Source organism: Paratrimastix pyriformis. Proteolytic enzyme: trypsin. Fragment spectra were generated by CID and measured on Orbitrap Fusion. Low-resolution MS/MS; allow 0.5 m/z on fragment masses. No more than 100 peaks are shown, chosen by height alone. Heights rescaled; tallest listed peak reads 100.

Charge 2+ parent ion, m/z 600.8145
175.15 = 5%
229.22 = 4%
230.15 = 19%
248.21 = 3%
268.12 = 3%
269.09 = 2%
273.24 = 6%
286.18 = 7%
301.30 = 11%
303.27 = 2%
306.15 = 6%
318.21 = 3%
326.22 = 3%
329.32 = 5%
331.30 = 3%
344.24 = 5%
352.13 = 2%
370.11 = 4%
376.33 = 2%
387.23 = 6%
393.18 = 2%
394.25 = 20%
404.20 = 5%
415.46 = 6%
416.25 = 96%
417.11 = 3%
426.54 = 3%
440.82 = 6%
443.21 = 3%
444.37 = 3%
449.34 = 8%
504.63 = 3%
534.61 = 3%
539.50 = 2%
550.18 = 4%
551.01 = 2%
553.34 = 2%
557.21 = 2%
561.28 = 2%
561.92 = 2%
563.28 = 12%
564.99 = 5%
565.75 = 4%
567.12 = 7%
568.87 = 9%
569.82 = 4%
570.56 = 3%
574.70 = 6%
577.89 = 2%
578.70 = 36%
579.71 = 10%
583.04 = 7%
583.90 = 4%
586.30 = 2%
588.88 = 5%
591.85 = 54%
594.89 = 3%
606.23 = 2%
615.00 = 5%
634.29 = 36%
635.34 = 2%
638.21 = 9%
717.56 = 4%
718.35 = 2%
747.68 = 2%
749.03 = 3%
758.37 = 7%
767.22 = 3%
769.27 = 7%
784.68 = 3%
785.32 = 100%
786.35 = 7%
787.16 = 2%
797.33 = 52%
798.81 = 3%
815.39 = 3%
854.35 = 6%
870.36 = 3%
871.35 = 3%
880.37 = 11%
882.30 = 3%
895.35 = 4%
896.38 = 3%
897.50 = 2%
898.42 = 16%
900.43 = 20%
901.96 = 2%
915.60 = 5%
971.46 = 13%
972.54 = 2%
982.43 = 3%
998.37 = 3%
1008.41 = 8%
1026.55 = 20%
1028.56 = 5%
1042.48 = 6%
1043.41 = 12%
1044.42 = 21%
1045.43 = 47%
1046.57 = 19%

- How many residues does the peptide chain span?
  Residue count: 8.

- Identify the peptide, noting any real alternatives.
  (tmt)-ADFAYTQR
Posterior probability: 0.99
Not ruled out: none

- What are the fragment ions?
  {"785.32": "y6+", "416.25": "b2+", "591.85": "p-H2O++", "797.33": "b5+", "634.29": "b4+", "900.43": "y7+", "1026.55": "b7+", "898.42": "b6+", "563.28": "b3+", "880.37": "b6-H2O+", "301.30": "b1+", "638.21": "y5+", "1008.41": "b7-H2O+", "786.35": "y6+ iso1", "273.24": "a1+", "404.20": "y3+", "175.15": "y1+", "417.11": "b2+ iso1", "635.34": "b4+ iso1"}

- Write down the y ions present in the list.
  y1, y3, y5, y6 and y7.

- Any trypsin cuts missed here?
  Zero missed sites.

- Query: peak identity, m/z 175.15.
  The annotation at m/z 175.15 is y1+, which stands for the last residue (R), charge 1+.